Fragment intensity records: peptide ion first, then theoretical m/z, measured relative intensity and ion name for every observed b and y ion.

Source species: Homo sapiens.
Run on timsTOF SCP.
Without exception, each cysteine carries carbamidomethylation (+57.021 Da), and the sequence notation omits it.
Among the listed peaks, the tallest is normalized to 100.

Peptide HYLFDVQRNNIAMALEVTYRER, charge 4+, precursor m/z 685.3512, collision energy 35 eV
(301.130 | 82)(b2)  (304.162 | 37)(y2)  (362.690 | 76)(y5^2)
(412.225 | 80)(y6^2)  (414.214 | 50)(b3)  (460.263 | 42)(y3)
(533.288 | 100)(y8^2)  (568.807 | 60)(y9^2)  (623.326 | 45)(y4)
(634.327 | 58)(y10^2)  (644.315 | 72)(b10^2)  (669.845 | 86)(y11^2)
(676.309 | 33)(b5)  (700.857 | 77)(b11^2)  (724.374 | 25)(y5)
(736.376 | 50)(b12^2)  (775.377 | 38)(b6)  (801.896 | 54)(b13^2)
(823.442 | 35)(y6)  (840.430 | 69)(y14^2)  (952.485 | 49)(y7)
(1065.569 | 68)(y8)

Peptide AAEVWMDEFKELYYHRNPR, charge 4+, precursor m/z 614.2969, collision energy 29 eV
(272.124 | 79)(b3)  (272.172 | 9)(y2)  (386.215 | 78)(y3)
(557.272 | 38)(b5)  (624.318 | 61)(y9^2)  (679.375 | 12)(y5)
(761.899 | 76)(y11^2)  (826.421 | 100)(y12^2)  (883.934 | 28)(y13^2)
(949.454 | 28)(y14^2)  (1042.494 | 53)(y15^2)

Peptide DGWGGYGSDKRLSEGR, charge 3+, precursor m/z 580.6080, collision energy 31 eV
(232.140 | 15)(y2)  (281.153 | 11)(y5^2)  (359.135 | 13)(b3)
(359.204 | 10)(y6^2)  (361.183 | 9)(y3)  (416.156 | 13)(b4)
(423.251 | 79)(y7^2)  (448.215 | 29)(y4)  (473.178 | 2)(b5)
(480.765 | 8)(y8^2)  (524.281 | 13)(y9^2)  (552.791 | 31)(y10^2)
(561.299 | 13)(y5)  (590.263 | 4)(b11^2)  (634.323 | 33)(y11^2)
(636.241 | 12)(b6)  (662.834 | 33)(y12^2)  (690.321 | 18)(b13^2)
(691.345 | 100)(y13^2)  (717.400 | 13)(y6)  (784.384 | 13)(y14^2)
(895.322 | 6)(b9)  (960.522 | 10)(y8)

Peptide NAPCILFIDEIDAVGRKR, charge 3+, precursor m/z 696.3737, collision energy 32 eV
(283.140 | 24)(b3)  (303.214 | 41)(y2)  (343.725 | 21)(y6^2)
(401.238 | 51)(y7^2)  (457.780 | 53)(y8^2)  (522.301 | 39)(y9^2)
(556.255 | 40)(b5)  (579.815 | 61)(y10^2)  (636.357 | 91)(y11^2)
(669.339 | 59)(b6)  (686.442 | 43)(y6)  (709.891 | 100)(y12^2)
(766.433 | 59)(y13^2)  (801.469 | 30)(y7)  (822.975 | 19)(y14^2)
(902.991 | 52)(y15^2)  (951.517 | 32)(y16^2)

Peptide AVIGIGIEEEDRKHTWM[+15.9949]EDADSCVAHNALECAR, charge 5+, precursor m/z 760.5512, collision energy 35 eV
(341.218 | 48)(b4)  (406.187 | 52)(y3)  (454.302 | 74)(b5)
(485.730 | 89)(y8^2)  (521.248 | 44)(y9^2)  (535.229 | 64)(y4)
(648.313 | 26)(y5)  (694.314 | 100)(y12^2)  (719.350 | 69)(y6)
(751.827 | 24)(y13^2)  (753.451 | 65)(b8)  (787.346 | 67)(y14^2)
(833.393 | 26)(y7)  (882.493 | 28)(b9)  (909.381 | 93)(y16^2)
(970.452 | 32)(y8)  (1011.536 | 54)(b10)  (1041.489 | 33)(y9)
(1075.938 | 56)(y18^2)  (1140.558 | 53)(y10)

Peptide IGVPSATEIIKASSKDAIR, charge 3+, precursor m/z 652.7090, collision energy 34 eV
(270.181 | 25)(b3)  (288.203 | 16)(y2)  (359.240 | 23)(y3)
(367.234 | 15)(b4)  (424.235 | 31)(y8^2)  (474.267 | 23)(y4)
(488.283 | 12)(y9^2)  (544.825 | 12)(y10^2)  (555.332 | 24)(b11^2)
(601.367 | 33)(y11^2)  (602.362 | 18)(y5)  (626.351 | 28)(b7)
(665.888 | 38)(y12^2)  (689.394 | 29)(y6)  (716.412 | 18)(y13^2)
(751.930 | 28)(y14^2)  (776.426 | 52)(y7)  (795.446 | 22)(y15^2)
(799.443 | 4)(b16^2)  (834.962 | 18)(b17^2)  (843.973 | 100)(y16^2)
(847.463 | 23)(y8)  (922.018 | 23)(y18^2)  (975.558 | 18)(y9)
(1088.642 | 12)(y10)

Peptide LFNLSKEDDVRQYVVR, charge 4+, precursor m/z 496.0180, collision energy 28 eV
(373.256 | 36)(y3)  (375.203 | 45)(b3)  (460.277 | 62)(y7^2)
(488.287 | 10)(b4)  (517.791 | 32)(y8^2)  (536.319 | 44)(y4)
(575.304 | 48)(y9^2)  (575.319 | 54)(b5)  (639.826 | 71)(y10^2)
(664.378 | 55)(y5)  (703.873 | 71)(y11^2)  (723.373 | 30)(b12^2)
(747.389 | 100)(y12^2)  (803.931 | 46)(y13^2)

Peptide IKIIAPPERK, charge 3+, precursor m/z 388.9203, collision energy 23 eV
(242.186 | 21)(b2)  (265.158 | 41)(y4^2)  (313.685 | 40)(y5^2)
(349.203 | 38)(y6^2)  (355.270 | 42)(b3)  (405.745 | 36)(y7^2)
(432.257 | 17)(y3)  (462.287 | 10)(y8^2)  (468.354 | 29)(b4)
(526.335 | 28)(y9^2)  (529.309 | 100)(y4)  (539.392 | 55)(b5)
(626.362 | 80)(y5)  (697.399 | 43)(y6)  (810.483 | 30)(y7)
(923.567 | 8)(y8)

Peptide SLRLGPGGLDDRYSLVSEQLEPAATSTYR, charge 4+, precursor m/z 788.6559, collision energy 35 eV
(426.259 | 9)(b9^2)  (433.722 | 76)(y8^2)  (439.230 | 48)(y3)
(498.243 | 100)(y9^2)  (526.262 | 43)(y4)  (619.336 | 53)(b12^2)
(624.383 | 25)(b6)  (627.310 | 47)(y5)  (698.347 | 57)(y6)
(726.852 | 84)(y13^2)  (744.384 | 67)(b14^2)  (769.384 | 50)(y7)
(776.386 | 49)(y14^2)  (800.926 | 40)(b15^2)  (850.460 | 44)(b16^2)
(866.437 | 49)(y8)  (893.976 | 37)(b17^2)  (958.497 | 35)(b18^2)
(995.479 | 51)(y9)  (1022.527 | 26)(b19^2)  (1143.590 | 42)(b21^2)

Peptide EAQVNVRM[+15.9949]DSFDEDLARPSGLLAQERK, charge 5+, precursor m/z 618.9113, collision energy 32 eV
(329.146 | 5)(b3)  (372.722 | 68)(y6^2)  (432.257 | 11)(y3)
(542.257 | 100)(b5)  (560.315 | 38)(y4)  (631.352 | 27)(y5)
(641.325 | 19)(b6)  (663.386 | 55)(y12^2)  (719.928 | 32)(y13^2)
(744.436 | 34)(y6)  (777.442 | 38)(y14^2)  (841.963 | 46)(y15^2)
(899.476 | 37)(y16^2)